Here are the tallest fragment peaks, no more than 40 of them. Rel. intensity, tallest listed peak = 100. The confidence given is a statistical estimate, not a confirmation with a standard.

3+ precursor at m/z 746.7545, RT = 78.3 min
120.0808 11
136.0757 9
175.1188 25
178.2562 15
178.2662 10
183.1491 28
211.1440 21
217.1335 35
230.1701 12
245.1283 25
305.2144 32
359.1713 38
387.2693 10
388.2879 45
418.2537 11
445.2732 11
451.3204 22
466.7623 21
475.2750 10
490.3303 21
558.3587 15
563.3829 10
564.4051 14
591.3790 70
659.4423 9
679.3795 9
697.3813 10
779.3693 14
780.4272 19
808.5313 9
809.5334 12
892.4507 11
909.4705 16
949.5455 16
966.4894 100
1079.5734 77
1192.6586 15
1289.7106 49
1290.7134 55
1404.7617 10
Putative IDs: {"TGK[TMTpro]PFNPLLGETYELVR": "99%"}
Modified residues: a TMTpro tag on K3 | Elemental formula: C97[13C]7H165N23[15N]2O29 | Explained intensity: 77% | Bonds covered: 11 of 16 | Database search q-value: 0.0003
Marked peaks: 175.1188 [y1], 387.2693 [y3], 679.3795 [y5], 780.4272 [y6], 909.4705 [y7], 966.4894 [y8], 1079.5734 [y9], 1192.6586 [y10], 1289.7106 [y11], 591.3790 [b3], 418.2537 [b5²⁺], 949.5455 [b6], 475.2750 [b6²⁺], 466.7623 [b6-NH3²⁺], 563.3829 [a3], 183.1491 [int PL-CO], 211.1440 [int PL], 217.1335 [int PF-CO], 245.1283 [int PF], 359.1713 [int PFN], 490.3303 [int GK[TMTpro]], 120.0808 [imm F], 136.0757 [imm Y], 305.2144 [whole tag], 1290.7134 [y11+i]

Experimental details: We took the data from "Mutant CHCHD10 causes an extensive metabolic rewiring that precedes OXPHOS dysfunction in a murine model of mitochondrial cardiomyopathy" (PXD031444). The sample under study is from Mus musculus. The proteins underwent trypsin digestion. Tandem mass spectra were obtained on Orbitrap Fusion Lumos by means of HCD fragmentation.